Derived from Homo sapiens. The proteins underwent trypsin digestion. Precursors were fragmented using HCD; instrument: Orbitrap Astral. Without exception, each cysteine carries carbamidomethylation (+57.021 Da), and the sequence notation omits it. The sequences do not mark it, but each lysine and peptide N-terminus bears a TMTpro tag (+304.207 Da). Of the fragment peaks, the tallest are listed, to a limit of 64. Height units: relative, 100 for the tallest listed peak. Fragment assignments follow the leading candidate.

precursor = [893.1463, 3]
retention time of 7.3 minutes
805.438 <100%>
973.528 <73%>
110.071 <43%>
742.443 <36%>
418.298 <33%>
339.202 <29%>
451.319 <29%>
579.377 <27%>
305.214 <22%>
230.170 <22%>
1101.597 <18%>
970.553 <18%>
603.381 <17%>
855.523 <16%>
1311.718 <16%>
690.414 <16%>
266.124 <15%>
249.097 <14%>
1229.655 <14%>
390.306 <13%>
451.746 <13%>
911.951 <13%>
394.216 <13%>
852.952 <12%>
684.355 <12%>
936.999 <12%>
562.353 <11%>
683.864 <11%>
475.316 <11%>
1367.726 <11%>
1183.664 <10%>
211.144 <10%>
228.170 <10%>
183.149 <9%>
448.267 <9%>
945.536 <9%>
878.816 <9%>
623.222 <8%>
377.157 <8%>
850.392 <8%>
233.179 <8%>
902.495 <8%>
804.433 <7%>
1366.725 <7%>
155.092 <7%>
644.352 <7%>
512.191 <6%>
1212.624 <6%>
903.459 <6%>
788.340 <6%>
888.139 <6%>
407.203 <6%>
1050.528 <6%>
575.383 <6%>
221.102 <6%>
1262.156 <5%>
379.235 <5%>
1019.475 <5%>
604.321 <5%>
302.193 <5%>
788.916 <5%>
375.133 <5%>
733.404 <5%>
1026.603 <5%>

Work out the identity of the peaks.
m/z 110.071: imm. H
m/z 183.149: internal-PL-CO
m/z 211.144: internal-PL
m/z 266.124: internal-QH
m/z 305.214: intact tag
m/z 339.202: internal-PLQ
m/z 375.133: internal-QMD
m/z 379.235: internal-PAPL
m/z 390.306: a1
m/z 418.298: b1
m/z 451.319: y1
m/z 475.316: b2
m/z 512.191: internal-HQMD
m/z 562.353: y2-NH3
m/z 575.383: a3
m/z 579.377: y2
m/z 603.381: b3
m/z 604.321: internal-PLQHQ
m/z 644.352: internal-PAPLQH
m/z 683.864: y8++
m/z 690.414: b4
m/z 742.443: y3
m/z 788.916: b12++
m/z 804.433: y10++
m/z 805.438: b5
m/z 852.952: y11++
m/z 855.523: y4
m/z 902.495: b6
m/z 903.459: b14-NH3++
m/z 911.951: b14++
m/z 936.999: y13++
m/z 945.536: a7
m/z 970.553: y5
m/z 973.528: b7
m/z 1101.597: y6
m/z 1183.664: b9
m/z 1212.624: y7-NH3
m/z 1229.655: y7
m/z 1311.718: b10
m/z 1366.725: y8
m/z 1367.726: y8 iso1

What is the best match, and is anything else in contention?
LGQSDPAPLQHQMDIYQK (prob. 99%)

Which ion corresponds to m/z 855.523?
Peak at m/z 855.523, assigned y4: the last 4 residues (IYQK), charge 1+.

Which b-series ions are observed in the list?
b1, b2, b3, b4, b5, b6, b7, b9, b10, b12 and b14.

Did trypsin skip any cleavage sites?
No missed sites.

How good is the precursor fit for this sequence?
m/z calculated: 893.1470. Resulting error: -0.7 ppm.